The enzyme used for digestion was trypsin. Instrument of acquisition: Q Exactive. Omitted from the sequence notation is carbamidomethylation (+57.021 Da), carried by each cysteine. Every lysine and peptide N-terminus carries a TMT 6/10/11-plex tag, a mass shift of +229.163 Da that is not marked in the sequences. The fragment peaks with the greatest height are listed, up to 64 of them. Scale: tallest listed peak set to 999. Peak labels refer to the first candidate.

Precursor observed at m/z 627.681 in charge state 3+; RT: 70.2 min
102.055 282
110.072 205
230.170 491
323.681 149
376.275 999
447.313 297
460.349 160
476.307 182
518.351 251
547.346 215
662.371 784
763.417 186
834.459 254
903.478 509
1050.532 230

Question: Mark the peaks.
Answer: 376.275 (y1 +K), 447.313 (y2 +A), 518.351 (y3 +A), 476.307 (b2 +FV), 547.346 (b3 +A), 662.371 (b4 +D), 763.417 (b5 +T), 834.459 (b6 +A), 1050.532 (b8 +SE), 903.478 (b7-H2O), 102.055 (immonium E), 230.170 (tag ion)

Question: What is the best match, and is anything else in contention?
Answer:
1. FVADTASEALEAAK (0.99)

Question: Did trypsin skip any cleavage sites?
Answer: Zero.

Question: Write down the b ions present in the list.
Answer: b2, b3, b4, b5, b6 and b8.

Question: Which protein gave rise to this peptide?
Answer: Succinate--CoA ligase [GDP-forming] subunit beta, mitochondrial (suclg2, F1R7X5), residues 60 to 73.